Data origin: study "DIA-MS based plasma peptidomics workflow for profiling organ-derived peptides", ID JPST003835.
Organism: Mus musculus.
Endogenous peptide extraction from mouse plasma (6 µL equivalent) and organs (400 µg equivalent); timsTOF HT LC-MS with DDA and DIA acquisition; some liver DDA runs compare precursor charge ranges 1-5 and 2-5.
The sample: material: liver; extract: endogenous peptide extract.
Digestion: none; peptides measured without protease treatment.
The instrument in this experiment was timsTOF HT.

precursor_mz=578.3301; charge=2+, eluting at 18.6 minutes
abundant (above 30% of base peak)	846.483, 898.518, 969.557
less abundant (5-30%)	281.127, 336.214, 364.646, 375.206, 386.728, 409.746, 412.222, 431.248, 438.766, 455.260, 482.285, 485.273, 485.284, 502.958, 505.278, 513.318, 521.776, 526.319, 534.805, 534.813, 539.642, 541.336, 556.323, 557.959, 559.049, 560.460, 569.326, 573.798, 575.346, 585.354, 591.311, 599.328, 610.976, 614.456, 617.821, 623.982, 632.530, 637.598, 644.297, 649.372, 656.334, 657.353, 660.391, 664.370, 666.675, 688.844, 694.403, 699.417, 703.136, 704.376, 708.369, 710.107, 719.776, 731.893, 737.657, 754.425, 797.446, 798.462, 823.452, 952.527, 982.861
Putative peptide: SVATARIFYK
Probability: 99%
Alternatives: n/a
Modified residues: none
Precursor mass error: +0.7 ppm
Intensity explained: 38%
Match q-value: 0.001
Protein: Epoxide hydrolase 1 (Ephx1, Q9D379)
Measured neutral mass: 1154.646 Da
Peaks accounted for:
mz,ion
412.222,b5-H2O+
485.284,y8++
505.278,b9++
534.813,y9++
569.326,precursor-H2O++
699.417,b7+
846.483,b8+
898.518,y7+
952.527,y8-NH3+
969.557,y8+